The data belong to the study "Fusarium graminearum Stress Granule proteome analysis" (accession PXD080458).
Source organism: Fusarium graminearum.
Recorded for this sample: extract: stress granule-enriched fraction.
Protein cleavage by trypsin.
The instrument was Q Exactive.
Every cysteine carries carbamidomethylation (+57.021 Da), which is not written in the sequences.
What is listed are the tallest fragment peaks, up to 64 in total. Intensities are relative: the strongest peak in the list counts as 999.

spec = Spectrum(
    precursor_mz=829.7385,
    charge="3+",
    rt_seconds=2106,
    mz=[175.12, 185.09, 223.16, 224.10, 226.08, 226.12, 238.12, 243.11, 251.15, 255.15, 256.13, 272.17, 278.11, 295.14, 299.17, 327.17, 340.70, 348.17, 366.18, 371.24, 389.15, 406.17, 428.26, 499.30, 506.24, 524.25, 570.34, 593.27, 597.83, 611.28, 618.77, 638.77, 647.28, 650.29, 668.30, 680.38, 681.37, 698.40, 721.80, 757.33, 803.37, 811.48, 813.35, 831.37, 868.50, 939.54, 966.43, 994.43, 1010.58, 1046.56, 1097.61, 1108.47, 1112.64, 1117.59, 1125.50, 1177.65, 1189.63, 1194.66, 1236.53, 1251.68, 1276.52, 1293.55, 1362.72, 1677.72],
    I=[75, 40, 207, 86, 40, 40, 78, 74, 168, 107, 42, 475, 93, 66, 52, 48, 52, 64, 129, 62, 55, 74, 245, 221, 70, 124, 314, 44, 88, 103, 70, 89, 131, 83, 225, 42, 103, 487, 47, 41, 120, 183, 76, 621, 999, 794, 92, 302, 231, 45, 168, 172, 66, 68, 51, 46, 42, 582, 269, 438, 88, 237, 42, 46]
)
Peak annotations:
868.50: y9
939.54: y10
831.37: b8
1194.66: y13
698.40: y7
272.17: y2
1251.68: y14
570.34: y6
994.43: b9
1236.53: b11
428.26: y4
1293.55: b12
1010.58: y11
668.30: b7
499.30: y5
223.16: a2
811.48: y8
1108.47: b10
251.15: b2
1097.61: y12
647.28: b12++
366.18: b3
524.25: b5
803.37: a8
255.15: y2-NH3
611.28: b6
681.37: y7-NH3
278.11: internal-YN
638.77: b12-NH3++
597.83: y13++
1276.52: b12-NH3
650.29: b7-H2O
238.12: internal-PSA-H2O
813.35: b8-H2O
175.12: y1
406.17: internal-YNQ
243.11: internal-NQ
618.77: b11++
506.24: b5-H2O
348.17: b3-H2O
371.24: y3
299.17: internal-GIQ
327.17: internal-PSAA
593.27: b6-H2O
1362.72: y15-NH3
256.13: internal-PSA
185.09: internal-PS
Proposed sequence: HIDSASGYYNQGPSAAGIQAAGVPR (prob. 0.99)
PTMs: none
Mass error: -0.1 ppm
Matched intensity: 91%
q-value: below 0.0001